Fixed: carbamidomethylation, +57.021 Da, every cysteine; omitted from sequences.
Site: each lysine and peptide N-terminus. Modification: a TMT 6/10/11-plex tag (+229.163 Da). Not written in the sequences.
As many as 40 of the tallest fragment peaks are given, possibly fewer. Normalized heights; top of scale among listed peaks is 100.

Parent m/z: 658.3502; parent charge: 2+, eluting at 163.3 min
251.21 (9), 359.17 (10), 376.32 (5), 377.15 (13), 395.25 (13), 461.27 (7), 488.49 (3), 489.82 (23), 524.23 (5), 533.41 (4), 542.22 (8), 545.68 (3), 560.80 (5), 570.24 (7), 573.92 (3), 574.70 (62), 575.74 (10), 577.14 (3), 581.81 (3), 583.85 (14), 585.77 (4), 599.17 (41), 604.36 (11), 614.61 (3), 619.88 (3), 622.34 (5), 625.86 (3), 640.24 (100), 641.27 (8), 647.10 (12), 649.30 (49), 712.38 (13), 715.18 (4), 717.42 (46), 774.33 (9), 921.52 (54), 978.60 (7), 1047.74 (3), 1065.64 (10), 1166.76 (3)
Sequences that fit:
* FNIIGFGSTM	99%
Calculated monoisotopic mass: 1314.6845 Da; Explained intensity: 49%; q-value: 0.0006; Source protein: Mast cell surface antigen-1 (PAPYR_2747, A0ABQ8UVW8); Position in protein: 309-318; Organism: Paratrimastix pyriformis
Annotated peaks:
y_2: 251.21
b_1 or y_4-H2O: 377.15
y_4: 395.25
y_5-H2O: 524.23
y_5: 542.22
y_6: 599.17
b_3: 604.36
prec-H2O++: 649.30
y_7: 712.38
b_4: 717.42
b_5: 774.33
b_6: 921.52
b_7: 978.60
b_8: 1065.64
b_9: 1166.76

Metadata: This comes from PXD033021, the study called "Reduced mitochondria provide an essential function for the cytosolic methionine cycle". Species sampled: Paratrimastix pyriformis. Experimental condition: material: cells; tmt channels: differential centrifugation subcellular fractions (LOPIT). Protein cleavage by trypsin. The measurements used Orbitrap Fusion as the mass spectrometer and CID for fragmentation. MS2 resolution: low (0.5 m/z tolerance).